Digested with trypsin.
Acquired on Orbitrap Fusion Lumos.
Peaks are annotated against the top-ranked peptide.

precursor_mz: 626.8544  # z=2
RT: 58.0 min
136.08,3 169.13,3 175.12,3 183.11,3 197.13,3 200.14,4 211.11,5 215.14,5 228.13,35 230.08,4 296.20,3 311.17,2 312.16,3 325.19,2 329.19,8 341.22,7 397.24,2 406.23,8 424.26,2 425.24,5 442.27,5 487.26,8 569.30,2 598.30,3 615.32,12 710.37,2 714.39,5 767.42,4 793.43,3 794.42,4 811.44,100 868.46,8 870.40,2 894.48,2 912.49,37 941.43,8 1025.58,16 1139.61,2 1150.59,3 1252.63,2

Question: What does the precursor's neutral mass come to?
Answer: 1251.694 Da, the result of (m/z minus 1.00728) times 2.

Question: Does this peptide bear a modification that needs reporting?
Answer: No, none.

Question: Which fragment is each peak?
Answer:
169.13 → int PV-CO
175.12 → y1
197.13 → int PV
200.14 → a2
211.11 → b2-NH3
215.14 → int IT
228.13 → b2
312.16 → y3-NH3
325.19 → int PVQ
329.19 → y3
341.22 → b3
406.23 → y8^2+
424.26 → b4-H2O
425.24 → b4-NH3
442.27 → b4
487.26 → y5
598.30 → y6-NH3
615.32 → y6
714.39 → y7
793.43 → y8-H2O
794.42 → y8-NH3
811.44 → y8
894.48 → y9-H2O
912.49 → y9
1025.58 → y10
1139.61 → y11

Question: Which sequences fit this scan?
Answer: LNITPVQGTPGR
Conf.: 0.99

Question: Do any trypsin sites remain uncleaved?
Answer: No missed cleavages.

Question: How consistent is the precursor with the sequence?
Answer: The calculated m/z is 626.8540, so the error is +0.6 ppm.

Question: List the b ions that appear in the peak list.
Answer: b2, b3 and b4.

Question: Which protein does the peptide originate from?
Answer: LTD domain-containing protein (g.39351, A0A1B6EN38, Cuerna arida), residues 398 to 409.